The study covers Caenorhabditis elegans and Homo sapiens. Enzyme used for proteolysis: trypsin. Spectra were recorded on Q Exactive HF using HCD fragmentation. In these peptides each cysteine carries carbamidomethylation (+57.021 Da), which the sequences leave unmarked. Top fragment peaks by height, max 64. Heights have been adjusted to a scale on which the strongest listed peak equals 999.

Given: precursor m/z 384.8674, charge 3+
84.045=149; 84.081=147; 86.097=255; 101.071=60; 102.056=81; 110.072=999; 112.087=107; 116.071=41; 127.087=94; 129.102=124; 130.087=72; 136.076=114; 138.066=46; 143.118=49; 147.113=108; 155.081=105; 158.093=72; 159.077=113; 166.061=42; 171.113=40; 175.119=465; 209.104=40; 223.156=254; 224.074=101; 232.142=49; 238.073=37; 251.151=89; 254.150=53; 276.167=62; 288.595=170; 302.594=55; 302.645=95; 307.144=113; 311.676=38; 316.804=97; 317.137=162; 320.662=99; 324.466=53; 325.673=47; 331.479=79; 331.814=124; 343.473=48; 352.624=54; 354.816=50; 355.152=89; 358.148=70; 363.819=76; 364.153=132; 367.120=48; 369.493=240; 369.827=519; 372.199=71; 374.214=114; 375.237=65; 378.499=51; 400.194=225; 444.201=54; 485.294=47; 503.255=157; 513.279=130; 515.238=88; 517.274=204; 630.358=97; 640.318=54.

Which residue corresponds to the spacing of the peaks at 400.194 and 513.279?
The match is leucine or isoleucine (L/I): gap 113.085, residue mass 113.084.

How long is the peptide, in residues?
9 residues long.

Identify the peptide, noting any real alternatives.
RNEIHEAQR (0.99)

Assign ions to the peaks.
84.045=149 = Imm-E-H2O; 84.081=147 = ?; 86.097=255 = Imm-L/I; 101.071=60 = Imm-Q; 102.056=81 = Imm-E; 110.072=999 = Imm-H; 112.087=107 = Imm-R-NH3; 116.071=41 = ?; 127.087=94 = ?; 129.102=124 = ?; 130.087=72 = ?; 136.076=114 = ?; 138.066=46 = ?; 143.118=49 = ?; 147.113=108 = ?; 155.081=105 = ?; 158.093=72 = y1-NH3; 159.077=113 = ?; 166.061=42 = ?; 171.113=40 = ?; 175.119=465 = y1; 209.104=40 = ?; 223.156=254 = ?; 224.074=101 = ?; 232.142=49 = ?; 238.073=37 = ?; 251.151=89 = ?; 254.150=53 = ?; 276.167=62 = ?; 288.595=170 = ?; 302.594=55 = ?; 302.645=95 = ?; 307.144=113 = ?; 311.676=38 = ?; 316.804=97 = ?; 317.137=162 = ?; 320.662=99 = y5(2+); 324.466=53 = ?; 325.673=47 = b5(2+); 331.479=79 = ?; 331.814=124 = ?; 343.473=48 = ?; 352.624=54 = ?; 354.816=50 = ?; 355.152=89 = ?; 358.148=70 = ?; 363.819=76 = ?; 364.153=132 = ?; 367.120=48 = ?; 369.493=240 = ?; 369.827=519 = ?; 372.199=71 = a3; 374.214=114 = y3; 375.237=65 = ?; 378.499=51 = ?; 400.194=225 = b3; 444.201=54 = ?; 485.294=47 = ?; 503.255=157 = y4; 513.279=130 = b4; 515.238=88 = ?; 517.274=204 = ?; 630.358=97 = ?; 640.318=54 = y5.

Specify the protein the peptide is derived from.
Protein containing ALS2cr12 (ALS2CR12) signature (B0507.8, Q22882, Caenorhabditis elegans), residues 167 to 175.